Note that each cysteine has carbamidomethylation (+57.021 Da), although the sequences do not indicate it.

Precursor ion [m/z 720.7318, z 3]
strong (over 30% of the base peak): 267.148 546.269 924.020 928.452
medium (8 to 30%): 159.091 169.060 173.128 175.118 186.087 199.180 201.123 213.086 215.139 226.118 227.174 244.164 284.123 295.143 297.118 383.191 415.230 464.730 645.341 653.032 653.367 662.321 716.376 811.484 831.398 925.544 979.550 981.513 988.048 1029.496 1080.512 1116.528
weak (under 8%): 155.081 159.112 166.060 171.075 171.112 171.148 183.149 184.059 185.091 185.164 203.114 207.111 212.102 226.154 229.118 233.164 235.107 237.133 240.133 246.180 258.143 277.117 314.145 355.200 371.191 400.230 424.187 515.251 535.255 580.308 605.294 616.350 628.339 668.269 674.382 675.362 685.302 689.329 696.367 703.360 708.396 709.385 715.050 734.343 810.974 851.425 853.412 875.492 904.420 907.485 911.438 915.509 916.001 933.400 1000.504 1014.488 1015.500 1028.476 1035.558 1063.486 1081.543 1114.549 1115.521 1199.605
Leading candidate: GQQPEAIRTVTSALKELYR (0.99)
Elemental formula: C94H158N28O30; Monoisotopic mass: 2159.1699 Da; Error: +1.7 ppm; Matched intensity: 24%; Cleavages seen: 9 of 18; Taxon: Homo sapiens; Measured neutral mass: 2159.174 Da
Peaks accounted for: b2-NH3 (169.060), y1 (175.118), b2 (186.087), b3-NH3 (297.118), b3 (314.145), y4 (580.308), y16+++ (616.350), y5 (708.396), precursor-NH3+++ (715.050), y14++ (810.974), y15++ (875.492), y16-NH3++ (915.509), y16++ (924.020), y8 (979.550), b9 (981.513), y17++ (988.048)

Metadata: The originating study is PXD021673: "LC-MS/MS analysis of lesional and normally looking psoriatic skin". The sample comes from Homo sapiens. Conditions of this sample: material: healthy skin; clinical group: healthy volunteer. Enzyme: trypsin. Mass spectrometer: Q Exactive. Fragmentation method: HCD.